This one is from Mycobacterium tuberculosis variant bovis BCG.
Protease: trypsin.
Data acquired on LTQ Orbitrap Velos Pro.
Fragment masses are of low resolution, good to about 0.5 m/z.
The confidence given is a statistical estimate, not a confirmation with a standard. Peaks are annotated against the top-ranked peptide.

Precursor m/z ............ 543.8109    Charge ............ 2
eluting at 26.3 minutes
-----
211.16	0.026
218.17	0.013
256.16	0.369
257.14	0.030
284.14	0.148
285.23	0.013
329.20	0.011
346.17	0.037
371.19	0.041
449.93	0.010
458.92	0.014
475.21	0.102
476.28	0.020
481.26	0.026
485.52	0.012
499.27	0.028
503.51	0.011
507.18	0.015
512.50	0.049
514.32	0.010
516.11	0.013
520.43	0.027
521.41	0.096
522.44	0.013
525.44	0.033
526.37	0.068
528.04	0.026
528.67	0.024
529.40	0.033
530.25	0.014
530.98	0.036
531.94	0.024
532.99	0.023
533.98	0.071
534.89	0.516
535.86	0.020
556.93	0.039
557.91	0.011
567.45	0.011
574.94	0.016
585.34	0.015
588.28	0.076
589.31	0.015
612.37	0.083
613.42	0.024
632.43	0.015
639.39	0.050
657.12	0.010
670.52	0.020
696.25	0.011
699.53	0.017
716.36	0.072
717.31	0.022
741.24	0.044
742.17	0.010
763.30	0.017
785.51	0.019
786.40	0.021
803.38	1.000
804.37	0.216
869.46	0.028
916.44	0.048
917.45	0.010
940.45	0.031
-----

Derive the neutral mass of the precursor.
Taking the proton mass 1.00728 off the m/z and then multiplying by 2 gives 1085.607 Da.

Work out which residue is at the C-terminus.
Residue: lysine (K).

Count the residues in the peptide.
It contains 9 residues.

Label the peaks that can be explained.
346.17  y3
475.21  y4
588.28  y5
716.36  y6
803.38  y7
916.44  y8
284.14  b2
371.19  b3
499.27  b4
612.37  b5
741.24  b6
869.46  b7
940.45  b8
786.40  y7-NH3
481.26  b4-H2O
256.16  a2
534.89  parent-H2O++
476.28  y4 13C
589.31  y5 13C
613.42  b5 13C
717.31  y6 13C
742.17  b6 13C
804.37  y7 13C
917.45  y8 13C

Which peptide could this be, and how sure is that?
1) [Carbamidomethyl]-LLSQLEQAK (confidence 0.85)

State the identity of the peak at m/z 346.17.
Ion: y3. m/z: 346.17. Corresponds to the last 3 residues (QAK), charge 1+.

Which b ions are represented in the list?
b2, b3, b4, b5, b6, b7 and b8.

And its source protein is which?
PspA protein (pspA, P9WHP5), residues 154 to 162.